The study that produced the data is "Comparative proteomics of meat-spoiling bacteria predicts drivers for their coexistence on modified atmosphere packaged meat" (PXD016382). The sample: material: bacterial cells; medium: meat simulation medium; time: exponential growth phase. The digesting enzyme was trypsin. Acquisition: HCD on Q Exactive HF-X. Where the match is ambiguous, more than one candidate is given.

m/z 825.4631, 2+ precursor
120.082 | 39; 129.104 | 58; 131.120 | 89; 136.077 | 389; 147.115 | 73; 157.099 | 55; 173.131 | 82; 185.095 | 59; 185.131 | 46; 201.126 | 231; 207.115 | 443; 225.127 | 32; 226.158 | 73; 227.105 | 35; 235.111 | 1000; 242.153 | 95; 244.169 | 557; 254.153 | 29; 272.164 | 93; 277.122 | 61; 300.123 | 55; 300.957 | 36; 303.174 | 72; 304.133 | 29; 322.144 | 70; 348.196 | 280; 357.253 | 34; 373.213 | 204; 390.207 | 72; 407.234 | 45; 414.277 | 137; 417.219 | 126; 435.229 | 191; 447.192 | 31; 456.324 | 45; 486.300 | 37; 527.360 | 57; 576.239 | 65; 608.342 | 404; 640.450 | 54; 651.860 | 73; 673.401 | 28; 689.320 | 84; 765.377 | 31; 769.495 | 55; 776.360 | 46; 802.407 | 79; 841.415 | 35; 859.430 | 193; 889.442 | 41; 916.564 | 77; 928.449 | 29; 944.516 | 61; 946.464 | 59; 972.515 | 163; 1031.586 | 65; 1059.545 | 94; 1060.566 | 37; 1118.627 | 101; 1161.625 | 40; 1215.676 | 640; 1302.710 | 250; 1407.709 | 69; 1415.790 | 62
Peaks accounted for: 147.115 = y1 +K; 244.169 = y2 +P; 357.253 = y3 +I; 414.277 = y4 +G; 527.360 = y5 +L; 640.450 = y6 +L; 769.495 = y7 +E; 916.564 = y8 +F; 1031.586 = y9 +D; 1118.627 = y10 +S; 1215.676 = y11 +P; 608.342 = y11++; 1302.710 = y12 +S; 651.860 = y12++; 1415.790 = y13 +L; 235.111 = b2 +YA; 348.196 = b3 +L; 435.229 = b4 +S; 129.104 = y1-H2O; 226.158 = y2-H2O; 417.219 = b4-H2O; 207.115 = a2; 407.234 = a4; 157.099 = SP-CO internal; 173.131 = LS-CO internal; 185.095 = SP internal; 185.131 = AL internal; 201.126 = LS internal; 254.153 = ALS-H2O internal; 272.164 = ALS internal; 277.122 = FE internal; 300.123 = PSD internal; 390.207 = FEL internal; 447.192 = PSDF internal; 576.239 = PSDFE internal; 689.320 = PSDFEL internal; 120.082 = immonium F; 136.077 = immonium Y
Putative peptide: YALSPSDFELLGIPK - probable
Modified residues: none
Theoretical neutral mass: 1648.8712 Da
Error: +24.5 ppm
Intensity explained: 78%
Backbone bonds with an ion: 13 of 14
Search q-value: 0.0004
Protein: NADH-dependent flavin oxidoreductase (C122C_0275, A0A9Q3SXV0)
Position in protein: 345-359
Residues the ladder does not order: Y1-A2